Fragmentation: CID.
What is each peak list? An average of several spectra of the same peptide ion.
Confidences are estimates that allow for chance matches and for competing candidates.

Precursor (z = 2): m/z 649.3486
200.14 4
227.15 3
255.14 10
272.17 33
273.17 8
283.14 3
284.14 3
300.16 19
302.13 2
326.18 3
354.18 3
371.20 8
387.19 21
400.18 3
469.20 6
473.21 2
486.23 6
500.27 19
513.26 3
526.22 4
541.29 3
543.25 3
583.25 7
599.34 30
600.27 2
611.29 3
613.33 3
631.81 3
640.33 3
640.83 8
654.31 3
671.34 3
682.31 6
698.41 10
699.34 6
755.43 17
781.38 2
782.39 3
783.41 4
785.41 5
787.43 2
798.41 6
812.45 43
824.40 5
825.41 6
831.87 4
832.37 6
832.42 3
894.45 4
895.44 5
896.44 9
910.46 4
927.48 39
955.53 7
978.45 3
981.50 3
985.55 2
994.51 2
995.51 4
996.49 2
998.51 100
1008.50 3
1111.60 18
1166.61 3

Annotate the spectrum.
{"387.19": "y3 +PDR", "500.27": "y4 +L", "599.34": "y5 +V", "698.41": "y6 +V", "755.43": "y7 +G", "812.45": "y8 +G", "927.48": "y9 +D", "998.51": "y10 +A", "1111.60": "y11 +L", "300.16": "b2 +WL", "371.20": "b3 +A", "486.23": "b4 +D", "543.25": "b5 +G", "600.27": "b6 +G", "699.34": "b7 +V", "798.41": "b8 +V", "910.46": "y9-NH3", "981.50": "y10-NH3", "272.17": "a2", "671.34": "a7", "640.33": "precursor-H2O^2", "640.83": "precursor-NH3^2", "273.17": "a2 13C"}

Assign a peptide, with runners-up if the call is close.
WLADGGVVLPDR, probability 0.95

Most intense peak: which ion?
m/z: 998.51 | Ion: y10 | Description: the last 10 residues (ADGGVVLPDR), charge 1+

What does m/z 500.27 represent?
The m/z 500.27 peak is y4, meaning the last 4 residues (LPDR), charge 1+.

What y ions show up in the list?
y3, y4, y5, y6, y7, y8, y9, y10 and y11.